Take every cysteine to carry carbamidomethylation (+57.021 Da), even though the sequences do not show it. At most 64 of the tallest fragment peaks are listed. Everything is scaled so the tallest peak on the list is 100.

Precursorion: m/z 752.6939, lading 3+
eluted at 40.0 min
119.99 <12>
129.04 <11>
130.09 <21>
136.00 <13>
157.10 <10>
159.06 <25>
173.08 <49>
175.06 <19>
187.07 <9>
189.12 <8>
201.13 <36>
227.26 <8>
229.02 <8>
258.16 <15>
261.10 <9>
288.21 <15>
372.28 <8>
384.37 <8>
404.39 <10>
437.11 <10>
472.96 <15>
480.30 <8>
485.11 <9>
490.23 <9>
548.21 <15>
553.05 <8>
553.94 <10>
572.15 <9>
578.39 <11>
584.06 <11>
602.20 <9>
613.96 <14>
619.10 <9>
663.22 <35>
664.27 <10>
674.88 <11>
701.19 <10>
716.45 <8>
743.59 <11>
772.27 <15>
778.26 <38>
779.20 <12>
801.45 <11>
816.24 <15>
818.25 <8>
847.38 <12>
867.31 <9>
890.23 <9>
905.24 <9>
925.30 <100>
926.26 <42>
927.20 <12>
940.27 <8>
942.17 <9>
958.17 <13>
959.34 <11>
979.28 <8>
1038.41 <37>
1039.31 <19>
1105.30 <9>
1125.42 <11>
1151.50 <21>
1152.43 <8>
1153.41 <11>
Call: TVSNAVEAWM[+15.9949]LLFDDEMLR (confidence 99%)
Mods: oxidation on M10
Chemical formula: C99H154N24O32S2
Precursor neutral mass: 2255.060 Da
Identified fragments:
  119.99 Imm-F
  159.06 Imm-W
  173.08 a2
  175.06 y1
  201.13 b2
  288.21 y2
  548.21 y4
  572.15 b6
  663.22 y5
  664.27 y5 13C
  701.19 b7
  772.27 b8
  778.26 y6
  779.20 y6 13C
  925.30 y7
  926.26 y7 13C
  940.27 b9-H2O
  1038.41 y8
  1039.31 y8 13C
  1151.50 y9
  1152.43 y9 13C

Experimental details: The study's record names Drosophila melanogaster and Homo sapiens. The sample: strain: S2. Protease used: trypsin. Instrument for these spectra: Orbitrap Fusion. MS2 resolution: low (0.5 m/z tolerance).